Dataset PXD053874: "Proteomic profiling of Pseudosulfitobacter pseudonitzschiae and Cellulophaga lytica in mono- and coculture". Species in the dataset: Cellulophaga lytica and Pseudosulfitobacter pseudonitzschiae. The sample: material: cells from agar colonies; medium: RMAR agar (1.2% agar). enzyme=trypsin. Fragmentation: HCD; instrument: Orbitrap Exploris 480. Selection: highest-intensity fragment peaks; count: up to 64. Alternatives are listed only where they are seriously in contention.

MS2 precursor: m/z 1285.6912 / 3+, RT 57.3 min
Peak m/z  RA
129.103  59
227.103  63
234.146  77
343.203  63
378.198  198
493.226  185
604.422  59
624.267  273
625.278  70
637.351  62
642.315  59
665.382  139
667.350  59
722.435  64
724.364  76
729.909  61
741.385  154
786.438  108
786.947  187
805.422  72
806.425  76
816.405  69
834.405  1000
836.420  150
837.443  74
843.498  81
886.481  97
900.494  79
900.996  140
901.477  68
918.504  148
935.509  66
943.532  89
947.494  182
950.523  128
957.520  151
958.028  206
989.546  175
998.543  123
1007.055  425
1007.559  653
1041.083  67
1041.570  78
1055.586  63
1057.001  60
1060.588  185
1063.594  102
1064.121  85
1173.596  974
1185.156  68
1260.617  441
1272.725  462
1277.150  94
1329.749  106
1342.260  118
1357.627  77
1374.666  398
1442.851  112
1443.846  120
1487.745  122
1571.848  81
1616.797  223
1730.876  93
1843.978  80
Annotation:
234.146  y2
378.198  y4
493.226  y5
624.267  y6
834.405  y8
947.494  y9
1173.596  y11
1260.617  y12
1374.666  y13
1487.745  y14
1616.797  y15
343.203  b3
805.422  b7
918.504  b8
989.546  b9
1060.588  b10
1272.725  b12
1329.749  b13
665.382  b13^2
1442.851  b14
1571.848  b15
786.438  b15^2
900.494  b17^2
957.520  b18^2
1007.055  b19^2
1063.594  b20^2
129.103  y1-18
816.405  y8-18
1357.627  y13-17
901.477  b8-17
998.543  b19-17^2
227.103  int PE
900.996  b17^2 13C
958.028  b18^2 13C
1007.559  b19^2 13C
1443.846  b14 13C
Ranking:
1. IQTPEHVLAALVGLEIDNVLIELNSPELPIMDGSSK (99%)
Precursor mass error: +3.4 ppm
Explained intensity: 77%
Bonds covered: 24 of 35
Species: Cellulophaga lytica
Neutral mass: 3854.052 Da